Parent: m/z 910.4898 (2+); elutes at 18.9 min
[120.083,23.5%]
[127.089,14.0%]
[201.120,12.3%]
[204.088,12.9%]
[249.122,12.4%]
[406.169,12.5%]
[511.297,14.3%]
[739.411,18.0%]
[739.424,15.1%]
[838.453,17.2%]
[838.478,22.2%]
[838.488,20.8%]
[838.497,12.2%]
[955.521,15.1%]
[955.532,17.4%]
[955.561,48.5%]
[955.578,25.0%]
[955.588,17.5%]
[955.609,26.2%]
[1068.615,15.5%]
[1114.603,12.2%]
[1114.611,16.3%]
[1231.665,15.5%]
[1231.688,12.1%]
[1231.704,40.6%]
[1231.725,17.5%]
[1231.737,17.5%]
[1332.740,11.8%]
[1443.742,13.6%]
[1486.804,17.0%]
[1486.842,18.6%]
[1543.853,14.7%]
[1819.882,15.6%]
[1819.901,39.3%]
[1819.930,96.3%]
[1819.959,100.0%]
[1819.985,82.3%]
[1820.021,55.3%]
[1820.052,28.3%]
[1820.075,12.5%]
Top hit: FEGPGTYIPRKEVEVV
Match confidence: highly likely, 90%
Mass error: +7.4 ppm
Source protein: Major vault protein (MVP, Q14764)
Location: 145-160
Protein's organism: Homo sapiens
Measured neutral mass: 1818.965 Da
Peak annotations:
| m/z | ion |
|---|---|
| 955.561 | y8 |
| 1231.704 | y10 |
| 1332.740 | y11 |
| 1486.842 | y13 |
| 1543.853 | y14 |
| 249.122 | a2 |
| 1819.959 | precursor |
| 120.083 | Imm-F |

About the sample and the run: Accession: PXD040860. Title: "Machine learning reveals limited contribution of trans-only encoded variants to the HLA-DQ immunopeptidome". Sample from Homo sapiens. Experimental condition: run type: fraction series; strain: IHW09072; material: HLA-homozygous B lymphoblastoid cells; medium: RPMI with 15% fetal bovine serum and sodium pyruvate; extract: HLA-DQ-bound peptides (SPVL3 antibody affinity eluate); fraction: RP-HPLC fraction 21. Data were acquired on peptides that had not been treated with a protease. Data acquired on TripleTOF 5600.